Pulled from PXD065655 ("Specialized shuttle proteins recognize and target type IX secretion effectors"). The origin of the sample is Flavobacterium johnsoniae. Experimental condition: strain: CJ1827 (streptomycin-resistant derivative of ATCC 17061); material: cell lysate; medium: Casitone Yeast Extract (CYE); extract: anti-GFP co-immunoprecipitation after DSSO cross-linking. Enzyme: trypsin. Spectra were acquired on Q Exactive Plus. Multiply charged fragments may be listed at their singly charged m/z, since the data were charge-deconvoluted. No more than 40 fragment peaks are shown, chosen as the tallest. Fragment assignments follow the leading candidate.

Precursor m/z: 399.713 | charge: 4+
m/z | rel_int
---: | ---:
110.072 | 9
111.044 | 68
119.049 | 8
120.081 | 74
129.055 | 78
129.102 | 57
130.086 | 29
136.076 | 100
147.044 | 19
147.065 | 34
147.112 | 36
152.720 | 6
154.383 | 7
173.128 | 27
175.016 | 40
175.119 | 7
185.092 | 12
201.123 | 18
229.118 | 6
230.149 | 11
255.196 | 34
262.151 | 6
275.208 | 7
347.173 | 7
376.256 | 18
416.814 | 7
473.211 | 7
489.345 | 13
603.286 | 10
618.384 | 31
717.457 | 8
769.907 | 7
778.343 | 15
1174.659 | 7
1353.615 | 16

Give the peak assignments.
y1 147.112, y2 275.208, y3 376.256, y4 489.345, y5 618.384, y6 717.457, b6 778.343, y1-H2O 129.102, y1-NH3 130.086, F immonium 120.081

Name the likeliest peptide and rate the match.
TDREFETVELTKK (99%)

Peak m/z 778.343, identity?
m/z 778.343 is due to b6, that is, the first 6 residues (TDREFE), charge 1+.

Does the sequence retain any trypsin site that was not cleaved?
2 skipped, after R3 and K12.

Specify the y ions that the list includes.
y1, y2, y3, y4, y5 and y6.

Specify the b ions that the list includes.
b6.